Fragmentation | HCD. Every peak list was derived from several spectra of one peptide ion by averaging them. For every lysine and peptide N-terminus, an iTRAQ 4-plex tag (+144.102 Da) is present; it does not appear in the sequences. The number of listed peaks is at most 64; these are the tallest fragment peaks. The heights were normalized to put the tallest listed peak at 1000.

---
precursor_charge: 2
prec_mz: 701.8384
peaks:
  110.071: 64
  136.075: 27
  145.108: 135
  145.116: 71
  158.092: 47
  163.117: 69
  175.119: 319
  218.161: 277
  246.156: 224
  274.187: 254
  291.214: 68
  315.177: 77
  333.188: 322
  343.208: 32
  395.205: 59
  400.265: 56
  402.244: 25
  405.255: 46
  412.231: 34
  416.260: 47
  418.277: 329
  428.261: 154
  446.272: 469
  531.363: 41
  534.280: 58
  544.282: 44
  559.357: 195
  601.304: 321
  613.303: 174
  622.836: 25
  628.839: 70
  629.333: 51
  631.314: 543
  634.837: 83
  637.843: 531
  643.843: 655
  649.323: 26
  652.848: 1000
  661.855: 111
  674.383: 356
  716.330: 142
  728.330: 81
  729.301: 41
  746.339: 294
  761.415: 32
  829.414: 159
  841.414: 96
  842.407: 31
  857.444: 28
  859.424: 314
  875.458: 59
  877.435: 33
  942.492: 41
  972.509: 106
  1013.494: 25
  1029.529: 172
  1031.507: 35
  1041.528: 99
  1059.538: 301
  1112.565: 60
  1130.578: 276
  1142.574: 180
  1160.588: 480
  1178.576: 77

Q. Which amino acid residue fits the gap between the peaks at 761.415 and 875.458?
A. Gap of 114.043 observed, consistent with residue mass 114.043 for asparagine (N).

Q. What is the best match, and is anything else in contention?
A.
  TSIIDSNSS[+79.9663]VR (confidence 0.95)

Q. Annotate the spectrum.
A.
| m/z | ion |
|---|---|
| 145.11 | whole tag |
| 158.09 | y_1-NH3 |
| 175.12 | y_1 |
| 218.16 | a_1 |
| 246.16 | b_1 |
| 274.19 | y_2 |
| 315.18 | b_2-H2O |
| 333.19 | b_2 |
| 343.21 | y_3-H3PO4 |
| 418.28 | a_3 |
| 428.26 | b_3-H2O |
| 446.27 | b_3 |
| 531.36 | a_4 |
| 544.28 | y_5-H3PO4 |
| 559.36 | b_4 |
| 631.31 | y_6-H3PO4 |
| 652.85 | precursor-H3PO4^2 |
| 674.38 | b_5 |
| 746.34 | y_7-H3PO4 |
| 761.42 | b_6 |
| 857.44 | b_7-H2O |
| 859.42 | y_8-H3PO4 |
| 875.46 | b_7 |
| 972.51 | y_9-H3PO4 |
| 1031.51 | b_9-H3PO4 |
| 1059.54 | y_10-H3PO4 |
| 1130.58 | b_10-H3PO4 |

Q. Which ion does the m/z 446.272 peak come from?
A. The peak at m/z 446.272 comes from b_3, that is, the first 3 residues (TSI), charge 1+.